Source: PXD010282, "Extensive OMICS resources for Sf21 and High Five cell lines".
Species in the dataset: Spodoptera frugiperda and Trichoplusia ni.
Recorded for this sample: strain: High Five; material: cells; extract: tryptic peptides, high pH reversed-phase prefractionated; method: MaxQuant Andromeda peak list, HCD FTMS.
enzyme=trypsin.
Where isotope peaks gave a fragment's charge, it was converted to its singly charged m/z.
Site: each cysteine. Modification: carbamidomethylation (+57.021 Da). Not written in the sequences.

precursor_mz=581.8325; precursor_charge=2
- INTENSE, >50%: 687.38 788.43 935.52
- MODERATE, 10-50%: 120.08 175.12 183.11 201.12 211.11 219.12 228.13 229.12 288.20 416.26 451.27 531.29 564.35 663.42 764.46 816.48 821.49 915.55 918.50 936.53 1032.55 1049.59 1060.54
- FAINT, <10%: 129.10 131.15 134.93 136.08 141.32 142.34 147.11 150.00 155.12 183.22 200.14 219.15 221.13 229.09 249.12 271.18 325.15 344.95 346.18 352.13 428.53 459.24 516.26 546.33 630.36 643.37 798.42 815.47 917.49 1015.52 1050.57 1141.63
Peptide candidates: {"LNNGTVLYLR": 0.99}
Mods: none; Elemental formula: C52H87N15O15; Calculated mass: 1161.6506 Da; Matched intensity: 41%; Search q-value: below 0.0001; Neutral mass: 1161.650 Da; Residues whose order the peaks leave open: L1-N2
Explained peaks: y(1) (175.12), y(2) (288.20), y(3) (451.27), y(4) (564.35), y(5) (663.42), y(6) (764.46), y(7) (821.49), b(2) (228.13), y(2)-NH3 (271.18), y(8)-NH3 (918.50), y(9)-NH3 (1032.55), b(2)-NH3 (211.11), b(3)-NH3 (325.15), a(2) (200.14), int. TV-H2O (183.11), int. TV (201.12), int. NN (229.09), imm Y (136.08)